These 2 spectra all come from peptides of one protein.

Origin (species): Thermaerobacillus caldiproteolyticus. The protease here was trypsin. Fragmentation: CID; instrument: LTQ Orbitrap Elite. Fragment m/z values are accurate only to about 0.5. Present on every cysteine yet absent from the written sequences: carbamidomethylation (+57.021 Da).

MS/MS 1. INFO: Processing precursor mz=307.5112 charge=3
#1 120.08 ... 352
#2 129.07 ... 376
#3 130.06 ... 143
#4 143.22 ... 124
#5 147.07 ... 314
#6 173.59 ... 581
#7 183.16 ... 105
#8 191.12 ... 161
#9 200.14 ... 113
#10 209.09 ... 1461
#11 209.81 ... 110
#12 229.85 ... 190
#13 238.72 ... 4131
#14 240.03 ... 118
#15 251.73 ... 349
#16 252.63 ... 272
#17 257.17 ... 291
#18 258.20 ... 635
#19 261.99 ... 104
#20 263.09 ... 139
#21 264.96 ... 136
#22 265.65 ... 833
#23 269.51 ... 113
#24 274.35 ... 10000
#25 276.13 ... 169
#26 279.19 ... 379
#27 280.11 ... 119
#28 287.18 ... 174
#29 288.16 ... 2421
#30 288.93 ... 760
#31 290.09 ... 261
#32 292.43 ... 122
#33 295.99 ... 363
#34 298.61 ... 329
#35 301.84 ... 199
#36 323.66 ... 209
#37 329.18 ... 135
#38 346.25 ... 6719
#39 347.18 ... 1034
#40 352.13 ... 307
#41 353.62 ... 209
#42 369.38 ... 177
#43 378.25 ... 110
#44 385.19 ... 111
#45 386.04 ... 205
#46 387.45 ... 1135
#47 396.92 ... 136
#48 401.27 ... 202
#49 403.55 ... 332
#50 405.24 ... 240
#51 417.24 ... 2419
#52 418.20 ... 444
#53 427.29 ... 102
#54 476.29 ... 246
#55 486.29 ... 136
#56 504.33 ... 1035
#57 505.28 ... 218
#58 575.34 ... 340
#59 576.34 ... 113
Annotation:
147.07  y1
346.25  y3
173.59  y3 2+
417.24  y4
209.09  y4 2+
387.45  y7 2+
405.24  b3
504.33  b4
575.34  b5
288.16  b5 2+
257.17  y2-H2O
418.20  y4 isotope
505.28  b4 isotope
576.34  b5 isotope
Peptide call: FKEVAAQK
Confidence: 0.99

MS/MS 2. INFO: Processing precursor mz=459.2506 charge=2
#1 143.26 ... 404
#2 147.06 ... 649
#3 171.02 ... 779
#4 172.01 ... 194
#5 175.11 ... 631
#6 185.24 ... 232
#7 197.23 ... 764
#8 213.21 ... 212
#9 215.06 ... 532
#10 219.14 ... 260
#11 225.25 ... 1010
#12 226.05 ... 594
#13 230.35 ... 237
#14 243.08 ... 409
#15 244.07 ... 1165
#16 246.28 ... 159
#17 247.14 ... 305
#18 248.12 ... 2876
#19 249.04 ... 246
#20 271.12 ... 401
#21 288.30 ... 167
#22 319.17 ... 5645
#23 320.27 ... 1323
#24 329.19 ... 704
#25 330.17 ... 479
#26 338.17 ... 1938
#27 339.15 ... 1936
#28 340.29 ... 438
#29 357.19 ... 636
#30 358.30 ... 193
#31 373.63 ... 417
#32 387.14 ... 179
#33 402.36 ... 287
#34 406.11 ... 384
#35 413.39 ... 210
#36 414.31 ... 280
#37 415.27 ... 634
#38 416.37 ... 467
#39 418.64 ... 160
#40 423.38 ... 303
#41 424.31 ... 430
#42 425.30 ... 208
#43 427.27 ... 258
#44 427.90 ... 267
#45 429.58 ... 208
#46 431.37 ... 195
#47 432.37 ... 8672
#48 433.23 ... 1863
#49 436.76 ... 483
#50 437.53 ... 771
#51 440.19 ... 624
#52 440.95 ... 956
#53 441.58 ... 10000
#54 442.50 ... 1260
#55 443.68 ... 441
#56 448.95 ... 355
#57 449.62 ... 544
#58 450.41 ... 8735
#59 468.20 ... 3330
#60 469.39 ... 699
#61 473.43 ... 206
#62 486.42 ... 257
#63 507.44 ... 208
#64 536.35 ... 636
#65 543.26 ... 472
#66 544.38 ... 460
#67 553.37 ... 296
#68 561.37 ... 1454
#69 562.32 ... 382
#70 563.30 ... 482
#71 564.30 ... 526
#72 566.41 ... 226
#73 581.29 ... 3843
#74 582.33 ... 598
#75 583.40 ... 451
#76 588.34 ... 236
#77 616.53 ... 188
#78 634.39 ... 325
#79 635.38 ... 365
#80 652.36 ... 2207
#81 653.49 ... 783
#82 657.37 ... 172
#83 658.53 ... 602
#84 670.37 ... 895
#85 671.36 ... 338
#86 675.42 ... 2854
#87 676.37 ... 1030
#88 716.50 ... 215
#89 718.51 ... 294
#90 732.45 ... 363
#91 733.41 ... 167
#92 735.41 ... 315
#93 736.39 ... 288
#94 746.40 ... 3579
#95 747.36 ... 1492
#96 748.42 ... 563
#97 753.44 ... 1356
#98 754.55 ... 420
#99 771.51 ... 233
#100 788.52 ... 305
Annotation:
147.06  y1
248.12  y2
319.17  y3
432.37  y4
561.37  y5
675.42  y6
338.17  y6 2+
788.52  y7
243.08  b2
357.19  b3
670.37  b6
414.31  y4-H2O
415.27  y4-NH3
657.37  y6-H2O
225.25  b2-H2O
468.20  b4-H2O
581.29  b5-H2O
652.36  b6-H2O
753.44  b7-H2O
450.41  prec-H2O 2+
358.30  b3 isotope
433.23  y4 isotope
469.39  b4-H2O isotope
562.32  y5 isotope
653.49  b6-H2O isotope
671.36  b6 isotope
676.37  y6 isotope
754.55  b7-H2O isotope
Peptide call: EINELATK
Confidence: 0.99

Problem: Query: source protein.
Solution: Dihydrolipoamide acetyltransferase component of pyruvate dehydrogenase complex (HNR31_000919, A0A7W0BZI2).

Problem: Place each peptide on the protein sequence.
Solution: FKEVAAQK (249-256), EINELATK (328-335).

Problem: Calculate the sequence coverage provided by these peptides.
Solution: 4% of the sequence (16 out of 435 residues).